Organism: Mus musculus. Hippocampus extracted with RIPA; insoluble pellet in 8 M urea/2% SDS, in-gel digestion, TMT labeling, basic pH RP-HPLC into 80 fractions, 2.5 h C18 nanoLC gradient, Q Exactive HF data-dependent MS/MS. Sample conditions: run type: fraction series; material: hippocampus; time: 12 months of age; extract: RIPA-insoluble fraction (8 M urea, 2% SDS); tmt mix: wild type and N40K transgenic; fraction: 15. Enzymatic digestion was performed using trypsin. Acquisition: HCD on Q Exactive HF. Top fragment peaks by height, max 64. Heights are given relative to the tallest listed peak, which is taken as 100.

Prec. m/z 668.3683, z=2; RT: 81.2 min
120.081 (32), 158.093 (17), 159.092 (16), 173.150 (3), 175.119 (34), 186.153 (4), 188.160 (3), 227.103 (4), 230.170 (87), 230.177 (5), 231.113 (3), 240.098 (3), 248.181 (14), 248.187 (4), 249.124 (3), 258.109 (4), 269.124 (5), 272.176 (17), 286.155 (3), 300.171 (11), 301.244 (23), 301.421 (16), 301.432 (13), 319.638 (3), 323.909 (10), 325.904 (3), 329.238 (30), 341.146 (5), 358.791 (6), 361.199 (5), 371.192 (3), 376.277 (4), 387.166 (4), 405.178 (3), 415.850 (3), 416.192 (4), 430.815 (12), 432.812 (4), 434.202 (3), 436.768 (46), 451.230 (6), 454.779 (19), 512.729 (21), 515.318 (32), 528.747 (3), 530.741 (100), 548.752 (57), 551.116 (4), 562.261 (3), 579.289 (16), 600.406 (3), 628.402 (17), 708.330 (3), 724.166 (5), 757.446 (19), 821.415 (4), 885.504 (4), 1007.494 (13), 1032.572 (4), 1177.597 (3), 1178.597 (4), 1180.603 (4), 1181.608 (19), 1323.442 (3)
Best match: [+229.1629]-VWIEQFER
Confidence in the match: 0.99
Mods: a TMT 6/10/11-plex tag on the N-terminus | Chemical formula: C60[13C]4H95N14[15N]O16 | Calculated mass: 1334.7186 Da | Precursor error: +2.6 ppm | Explained intensity: 45% | Bond coverage: 7 of 7 | Protein: Nesprin-1 (Syne1, Q6ZWR6) | Neutral mass: 1334.722 Da
Assigned peaks: 120.08 is immonium F; 158.09 is y1-NH3; 159.09 is immonium W; 175.12 is y1; 230.17 is cleaved tag; 301.24 is a1; 329.24 is b1; 371.19 is int(IEQ); 387.17 is int(EQF-H2O); 405.18 is int(EQF); 434.20 is y3-NH3; 451.23 is y3; 515.32 is b2; 562.26 is y4-NH3; 579.29 is y4; 600.41 is a3; 628.40 is b3; 708.33 is y5; 757.45 is b4; 821.42 is y6; 885.50 is b5; 1007.49 is y7; 1032.57 is b6